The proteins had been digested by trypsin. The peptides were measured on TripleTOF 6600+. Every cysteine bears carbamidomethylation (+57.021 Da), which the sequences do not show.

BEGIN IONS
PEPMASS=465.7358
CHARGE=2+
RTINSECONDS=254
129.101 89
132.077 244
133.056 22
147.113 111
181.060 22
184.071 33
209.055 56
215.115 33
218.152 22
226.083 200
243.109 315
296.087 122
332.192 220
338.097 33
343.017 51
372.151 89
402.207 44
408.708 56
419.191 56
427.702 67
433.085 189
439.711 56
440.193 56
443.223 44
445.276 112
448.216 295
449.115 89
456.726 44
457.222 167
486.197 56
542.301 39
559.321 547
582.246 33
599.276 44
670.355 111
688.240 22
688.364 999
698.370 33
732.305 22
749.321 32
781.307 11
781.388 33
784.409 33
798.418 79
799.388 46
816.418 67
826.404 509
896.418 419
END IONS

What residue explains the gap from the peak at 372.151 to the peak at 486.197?
The residue mass of asparagine (N) is 114.043, which matches the gap of 114.046.

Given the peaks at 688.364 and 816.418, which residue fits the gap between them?
The gap is 128.054, which matches glutamine (Q), residue mass 128.059.

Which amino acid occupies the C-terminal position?
K = lysine.

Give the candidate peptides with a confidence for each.
NQENINAK (secure, 99%)

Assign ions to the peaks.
[(688.36, "y6"), (559.32, "y5"), (243.11, "b2"), (332.19, "y3"), (226.08, "b2-NH3"), (457.22, "precursor-NH3(2+)"), (445.28, "y4"), (147.11, "y1"), (670.36, "y6-H2O"), (372.15, "b3"), (129.10, "y1-H2O"), (798.42, "y7-H2O"), (816.42, "y7"), (408.71, "y7(2+)"), (486.20, "b4"), (799.39, "y7-NH3"), (456.73, "precursor-H2O(2+)"), (599.28, "b5"), (542.30, "y5-NH3"), (582.25, "b5-NH3"), (215.12, "a2"), (218.15, "y2")]

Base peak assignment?
Assignment for m/z 688.364: y6, i.e. the last 6 residues (ENINAK), charge 1+.

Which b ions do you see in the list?
b2, b3, b4 and b5.

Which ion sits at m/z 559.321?
The signal at m/z 559.321 is annotated y5: the last 5 residues (NINAK), charge 1+.

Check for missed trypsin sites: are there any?
It has none.